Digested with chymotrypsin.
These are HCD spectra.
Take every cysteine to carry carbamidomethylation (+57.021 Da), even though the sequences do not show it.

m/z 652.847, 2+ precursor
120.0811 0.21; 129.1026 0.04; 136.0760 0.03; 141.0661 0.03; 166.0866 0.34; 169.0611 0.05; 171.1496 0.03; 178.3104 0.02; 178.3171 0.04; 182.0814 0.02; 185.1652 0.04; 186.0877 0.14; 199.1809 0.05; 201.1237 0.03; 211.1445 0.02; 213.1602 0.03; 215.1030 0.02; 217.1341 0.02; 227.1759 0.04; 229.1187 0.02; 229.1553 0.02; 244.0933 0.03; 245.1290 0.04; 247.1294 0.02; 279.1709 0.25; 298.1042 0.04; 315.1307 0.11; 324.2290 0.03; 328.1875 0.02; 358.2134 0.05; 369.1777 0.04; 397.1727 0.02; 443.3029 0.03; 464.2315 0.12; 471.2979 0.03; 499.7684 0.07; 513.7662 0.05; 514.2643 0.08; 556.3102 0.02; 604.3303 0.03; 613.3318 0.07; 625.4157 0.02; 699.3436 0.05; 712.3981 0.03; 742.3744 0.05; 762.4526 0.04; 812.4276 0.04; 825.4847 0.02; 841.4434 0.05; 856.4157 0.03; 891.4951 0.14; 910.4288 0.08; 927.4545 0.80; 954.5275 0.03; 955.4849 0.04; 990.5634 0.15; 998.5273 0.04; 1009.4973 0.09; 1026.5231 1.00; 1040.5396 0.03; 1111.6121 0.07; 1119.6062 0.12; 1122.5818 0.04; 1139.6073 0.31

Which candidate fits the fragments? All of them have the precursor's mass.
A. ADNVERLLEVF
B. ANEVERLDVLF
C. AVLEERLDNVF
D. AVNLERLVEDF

It is B, ANEVERLDVLF.

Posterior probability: 99%
Matched peaks: 166.0866 y1, 279.1709 y2, 762.4526 y6, 891.4951 y7, 990.5634 y8, 1119.6062 y9, 186.0877 b2, 315.1307 b3, 699.3436 b6, 812.4276 b7, 927.4545 b8, 464.2315 b8²⁺, 1026.5231 b9, 513.7662 b9²⁺, 1139.6073 b10, 169.0611 b2-NH3, 298.1042 b3-NH3, 397.1727 b4-NH3, 910.4288 b8-NH3, 1009.4973 b9-NH3, 1122.5818 b10-NH3, 998.5273 a9, 1111.6121 a10, 185.1652 int VL-CO, 201.1237 int EV-CO, 213.1602 int VL, 215.1030 int DV, 229.1187 int EV, 244.0933 int NE, 328.1875 int LDV, 514.2643 int EVER, 120.0811 immonium F